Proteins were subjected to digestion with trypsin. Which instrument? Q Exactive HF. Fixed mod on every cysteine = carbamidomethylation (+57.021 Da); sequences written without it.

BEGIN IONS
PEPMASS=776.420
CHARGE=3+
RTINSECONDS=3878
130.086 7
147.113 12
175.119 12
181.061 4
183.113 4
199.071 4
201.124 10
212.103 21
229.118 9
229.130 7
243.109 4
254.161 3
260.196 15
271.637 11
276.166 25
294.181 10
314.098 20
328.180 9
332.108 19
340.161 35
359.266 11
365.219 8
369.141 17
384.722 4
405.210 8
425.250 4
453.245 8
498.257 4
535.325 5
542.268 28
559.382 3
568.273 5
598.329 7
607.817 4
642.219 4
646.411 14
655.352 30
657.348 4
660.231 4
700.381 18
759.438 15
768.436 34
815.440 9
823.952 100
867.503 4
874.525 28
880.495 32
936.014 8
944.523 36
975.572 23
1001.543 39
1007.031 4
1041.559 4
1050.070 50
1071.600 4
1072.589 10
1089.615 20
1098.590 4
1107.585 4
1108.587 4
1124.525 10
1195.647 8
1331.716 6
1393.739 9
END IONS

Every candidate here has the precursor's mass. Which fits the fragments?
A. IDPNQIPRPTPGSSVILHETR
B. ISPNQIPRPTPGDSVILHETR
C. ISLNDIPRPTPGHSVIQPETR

IDPNQIPRPTPGSSVILHETR, labeled A. Count of matched b and y ions: 23 for A, 12 for B and 5 for C.

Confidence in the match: 99%
Fragment assignments: 175.12 y(1) +R, 276.17 y(2) +T, 405.21 y(3) +E, 542.27 y(4) +H, 271.64 y(4)^2, 655.35 y(5) +L, 328.18 y(5)^2, 768.44 y(6) +I, 384.72 y(6)^2, 867.50 y(7) +V, 1041.56 y(9) +SS, 1098.59 y(10) +G, 1195.65 y(11) +P, 598.33 y(11)^2, 1393.74 y(13) +PT, 823.95 y(15)^2 +PR, 880.50 y(16)^2 +I, 944.52 y(17)^2 +Q, 1001.54 y(18)^2 +N, 1050.07 y(19)^2 +P, 700.38 y(19)^3, 1107.59 y(20)^2 +D, 229.12 b(2) +ID, 568.27 b(5) +PNQ, 425.25 y(7)-H2O^2, 815.44 y(15)-NH3^2, 936.01 y(17)-NH3^2, 201.12 a(2), 212.10 internal PN, 243.11 internal NQ, 254.16 internal PR, 340.16 internal PNQ, 453.25 internal PNQI